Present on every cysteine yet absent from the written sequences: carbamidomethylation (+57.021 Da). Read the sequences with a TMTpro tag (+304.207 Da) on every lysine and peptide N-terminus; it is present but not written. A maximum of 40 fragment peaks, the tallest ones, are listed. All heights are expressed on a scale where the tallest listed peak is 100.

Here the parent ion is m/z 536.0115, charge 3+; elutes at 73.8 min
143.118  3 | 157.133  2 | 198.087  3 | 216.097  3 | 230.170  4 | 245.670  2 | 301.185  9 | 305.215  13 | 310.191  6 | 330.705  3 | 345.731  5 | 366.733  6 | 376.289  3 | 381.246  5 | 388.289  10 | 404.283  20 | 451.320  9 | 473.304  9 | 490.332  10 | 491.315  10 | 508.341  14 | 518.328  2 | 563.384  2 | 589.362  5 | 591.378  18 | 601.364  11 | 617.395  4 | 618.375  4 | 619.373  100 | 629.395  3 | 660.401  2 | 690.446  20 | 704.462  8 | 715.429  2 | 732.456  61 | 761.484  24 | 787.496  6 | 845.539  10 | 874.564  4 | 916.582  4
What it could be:
1. VSQLLAVT[-18.0106]GK (0.90)
Mods: dehydration on T8 | Chemical formula: C61[13C]14H130N14[15N]4O19 | Intensity explained: 84% | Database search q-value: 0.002 | Protein: Core-binding factor subunit beta (CBFB, Q13951) | Protein's organism: Homo sapiens
Marked peaks:
- int(SQ-H2O), 198.087
- int(SQ), 216.097
- tag ion, 305.215
- y(4)++, 345.731
- a(1)+, 376.289
- y(5)++, 381.246
- b(1)+, 404.283
- y(1)+, 451.320
- b(2)-H2O+, 473.304
- y(2)-H2O+, 490.332
- b(2)+, 491.315
- y(2)+, 508.341
- y(3)+, 591.378
- b(3)-H2O+, 601.364
- b(3)+, 619.373
- y(4)+, 690.446
- a(4)+, 704.462
- b(4)-NH3+, 715.429
- b(4)+, 732.456
- y(5)+, 761.484
- b(5)+, 845.539
- y(6)+, 874.564
- b(6)+, 916.582

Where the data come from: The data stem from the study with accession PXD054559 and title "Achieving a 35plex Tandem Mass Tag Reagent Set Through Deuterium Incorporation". Taxon: Homo sapiens. Conditions of this sample: material: cells. The digesting enzyme was trypsin. Dissociation method: HCD.